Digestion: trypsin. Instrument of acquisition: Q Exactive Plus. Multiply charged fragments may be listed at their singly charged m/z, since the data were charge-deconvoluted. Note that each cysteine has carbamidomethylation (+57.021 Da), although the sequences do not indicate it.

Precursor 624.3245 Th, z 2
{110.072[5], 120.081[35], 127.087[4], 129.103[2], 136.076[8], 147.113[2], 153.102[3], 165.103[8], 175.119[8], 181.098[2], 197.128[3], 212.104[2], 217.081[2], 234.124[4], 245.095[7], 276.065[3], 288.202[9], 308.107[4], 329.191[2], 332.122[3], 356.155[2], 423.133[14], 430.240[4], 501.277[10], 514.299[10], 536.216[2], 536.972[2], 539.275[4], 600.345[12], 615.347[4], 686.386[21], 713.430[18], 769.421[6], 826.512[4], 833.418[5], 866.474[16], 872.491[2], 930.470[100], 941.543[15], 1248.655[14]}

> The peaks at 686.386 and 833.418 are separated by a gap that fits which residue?
A residue mass of 147.035, that of methionine (M) with oxidation, matches the observed gap of 147.032.

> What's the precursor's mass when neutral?
M = (m/z − 1.00728) × 2 = 1246.634 Da.

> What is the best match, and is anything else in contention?
1. LGFPM[Oxidation]ATPELR: very high, 99%

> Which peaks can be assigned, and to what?
175.12	y1
288.20	y2
514.30	y4
615.35	y5
686.39	y6
833.42	y7
930.47	y8
539.28	y9 2+
769.42	y7-CH4SO
866.47	y8-CH4SO
153.10	b2-H2O
245.10	int(PM[Oxidation])
120.08	immonium F

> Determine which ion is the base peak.
The peak at m/z 930.470 is assigned to y8, which represents the last 8 residues (PMATPELR), charge 1+.

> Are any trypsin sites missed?
No site was missed.